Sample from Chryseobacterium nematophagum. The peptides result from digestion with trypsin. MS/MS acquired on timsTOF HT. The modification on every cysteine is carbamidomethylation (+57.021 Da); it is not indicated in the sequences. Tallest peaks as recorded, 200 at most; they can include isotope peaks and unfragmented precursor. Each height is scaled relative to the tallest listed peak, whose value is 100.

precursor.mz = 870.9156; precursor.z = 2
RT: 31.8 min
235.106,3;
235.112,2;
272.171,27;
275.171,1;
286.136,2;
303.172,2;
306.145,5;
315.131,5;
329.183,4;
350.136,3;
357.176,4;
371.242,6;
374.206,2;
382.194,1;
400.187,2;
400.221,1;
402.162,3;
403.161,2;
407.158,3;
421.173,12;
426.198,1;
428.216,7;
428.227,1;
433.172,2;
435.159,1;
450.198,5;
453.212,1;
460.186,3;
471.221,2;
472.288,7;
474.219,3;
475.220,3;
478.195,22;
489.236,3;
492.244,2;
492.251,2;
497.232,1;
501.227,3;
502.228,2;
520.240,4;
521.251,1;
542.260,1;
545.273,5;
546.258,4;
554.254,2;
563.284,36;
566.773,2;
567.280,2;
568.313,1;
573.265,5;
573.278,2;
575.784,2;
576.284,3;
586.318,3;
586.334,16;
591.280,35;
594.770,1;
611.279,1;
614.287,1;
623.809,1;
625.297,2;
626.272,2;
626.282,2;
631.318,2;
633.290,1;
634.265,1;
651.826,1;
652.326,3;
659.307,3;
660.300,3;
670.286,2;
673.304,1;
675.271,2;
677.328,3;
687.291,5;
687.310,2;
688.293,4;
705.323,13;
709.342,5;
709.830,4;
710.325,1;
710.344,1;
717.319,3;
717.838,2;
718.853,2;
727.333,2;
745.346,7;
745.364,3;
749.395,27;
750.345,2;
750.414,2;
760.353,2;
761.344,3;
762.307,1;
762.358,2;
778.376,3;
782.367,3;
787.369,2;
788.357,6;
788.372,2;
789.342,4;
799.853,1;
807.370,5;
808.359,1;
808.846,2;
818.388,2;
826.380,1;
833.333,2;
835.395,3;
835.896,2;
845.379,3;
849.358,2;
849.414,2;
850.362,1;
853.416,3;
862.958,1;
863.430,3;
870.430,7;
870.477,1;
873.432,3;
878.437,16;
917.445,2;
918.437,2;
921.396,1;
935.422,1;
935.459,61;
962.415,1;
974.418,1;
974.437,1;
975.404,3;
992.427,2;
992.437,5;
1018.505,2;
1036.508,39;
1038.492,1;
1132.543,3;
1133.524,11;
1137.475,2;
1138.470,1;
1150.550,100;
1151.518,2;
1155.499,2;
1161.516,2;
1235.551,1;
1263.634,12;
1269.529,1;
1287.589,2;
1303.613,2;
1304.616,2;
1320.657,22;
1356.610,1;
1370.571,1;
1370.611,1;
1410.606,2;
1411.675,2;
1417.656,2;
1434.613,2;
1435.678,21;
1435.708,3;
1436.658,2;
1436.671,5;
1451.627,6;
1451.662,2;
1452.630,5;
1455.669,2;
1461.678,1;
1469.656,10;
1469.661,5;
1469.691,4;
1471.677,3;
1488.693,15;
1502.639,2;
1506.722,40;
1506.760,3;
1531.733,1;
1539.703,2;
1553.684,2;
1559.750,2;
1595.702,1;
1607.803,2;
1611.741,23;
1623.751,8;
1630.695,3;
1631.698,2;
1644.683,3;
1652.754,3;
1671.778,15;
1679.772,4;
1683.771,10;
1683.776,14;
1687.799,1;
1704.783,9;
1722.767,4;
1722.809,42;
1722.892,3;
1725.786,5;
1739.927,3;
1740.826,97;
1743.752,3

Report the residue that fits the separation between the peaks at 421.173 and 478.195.
The gap comes to 57.022. The residue that fits is glycine (G), residue mass 57.021.

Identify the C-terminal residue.
Arginine, symbol R.

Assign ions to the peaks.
{"272.171": "y2 +PR", "371.242": "y3 +V", "472.288": "y4 +T", "586.334": "y5 +N", "749.395": "y6 +Y", "878.437": "y7 +E", "935.459": "y8 +G", "1036.508": "y9 +T", "1150.550": "y10 +N", "575.784": "y10++", "1263.634": "y11 +I", "1320.657": "y12 +G", "1435.678": "y13 +D", "1506.722": "y14 +A", "835.395": "y15++ +Y", "235.106": "b2 +AY", "306.145": "b3 +A", "421.173": "b4 +D", "478.195": "b5 +G", "591.280": "b6 +I", "705.323": "b7 +N", "992.427": "b10 +TGE", "1155.499": "b11 +Y", "1269.529": "b12 +N", "1469.656": "b14 +TV", "917.445": "y8-H2O", "918.437": "y8-NH3", "1018.505": "y9-H2O", "1132.543": "y10-H2O", "1133.524": "y10-NH3", "566.773": "y10-H2O++", "623.809": "y11-NH3++", "651.826": "y12-H2O++", "652.326": "y12-NH3++", "709.342": "y13-H2O++", "709.830": "y13-NH3++", "745.346": "y14-NH3++", "1652.754": "y15-NH3", "460.186": "b5-H2O", "573.265": "b6-H2O", "687.310": "b7-H2O", "788.357": "b8-H2O", "789.342": "b8-NH3", "845.379": "b9-H2O", "974.418": "b10-H2O", "975.404": "b10-NH3", "1137.475": "b11-H2O", "450.198": "a5", "563.284": "a6", "677.328": "a7", "1740.826": "p", "329.183": "internal INT", "350.136": "internal YAD", "357.176": "internal ADGI", "402.162": "internal NTGE", "407.158": "internal EYN", "567.280": "y10-H2O++ 13C", "835.896": "y15++ 13C", "1138.470": "b11-H2O 13C", "1436.671": "y13 13C"}

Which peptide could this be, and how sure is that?
AYADGINTGEYNTVPR
Estimated probability: 0.99